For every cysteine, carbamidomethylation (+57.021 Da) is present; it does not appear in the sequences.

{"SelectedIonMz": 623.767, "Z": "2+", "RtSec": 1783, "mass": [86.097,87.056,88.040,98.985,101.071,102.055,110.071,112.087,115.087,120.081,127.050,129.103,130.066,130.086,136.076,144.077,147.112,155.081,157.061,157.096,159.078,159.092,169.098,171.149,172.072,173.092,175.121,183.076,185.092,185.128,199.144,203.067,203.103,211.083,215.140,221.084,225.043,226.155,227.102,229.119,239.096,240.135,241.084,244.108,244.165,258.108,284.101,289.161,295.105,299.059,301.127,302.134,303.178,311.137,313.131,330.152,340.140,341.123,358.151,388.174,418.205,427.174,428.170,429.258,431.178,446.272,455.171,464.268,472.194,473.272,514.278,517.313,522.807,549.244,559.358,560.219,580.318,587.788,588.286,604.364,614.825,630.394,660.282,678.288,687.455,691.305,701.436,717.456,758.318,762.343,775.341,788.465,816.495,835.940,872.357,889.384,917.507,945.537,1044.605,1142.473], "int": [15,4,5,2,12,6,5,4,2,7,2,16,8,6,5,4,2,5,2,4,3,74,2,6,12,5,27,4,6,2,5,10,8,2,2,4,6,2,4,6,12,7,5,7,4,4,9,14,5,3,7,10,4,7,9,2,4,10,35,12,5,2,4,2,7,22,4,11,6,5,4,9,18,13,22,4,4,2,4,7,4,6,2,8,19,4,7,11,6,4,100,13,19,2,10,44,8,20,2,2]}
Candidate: NGWNPEMENR
Certainty: 0.99
Other possibilities: none found
Modifications: none
Molecular formula: C51H75N17O18S
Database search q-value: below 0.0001
Taxon: Frankia alni
Neutral mass: 1245.519 Da
Order not fixed by the main ion series: N1-G2
Annotation: 87.056 is a1, 102.055 is immonium E, 112.087 is immonium R-NH3, 144.077 is a2, 159.092 is immonium W, 172.072 is b2, 175.121 is y1, 227.102 is int. PE, 244.108 is int. GW, 289.161 is y2, 301.127 is int. WN, 330.152 is a3, 340.140 is b3-H2O, 341.123 is b3-NH3, 358.151 is b3, 388.174 is y6++, 418.205 is y3, 455.171 is b4-NH3, 472.194 is b4, 549.244 is y4, 660.282 is y5-H2O, 678.288 is y5, 758.318 is y6-NH3, 775.341 is y6, 872.357 is y7-NH3, 889.384 is y7
Another precursor seems to contribute: SDVEEKLGTLR (2+), giving 203.067 is b2, 302.134 is b3, 431.178 is b4, 446.272 is y4, 559.358 is y5, 560.219 is b5, 687.455 is y6, 816.495 is y7, 945.537 is y8, 1044.605 is y9

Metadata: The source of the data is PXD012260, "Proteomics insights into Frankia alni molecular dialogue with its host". Taxonomy: Frankia alni ACN14a. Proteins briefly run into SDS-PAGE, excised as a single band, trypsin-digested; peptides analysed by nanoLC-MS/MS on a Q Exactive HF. The digesting enzyme was trypsin.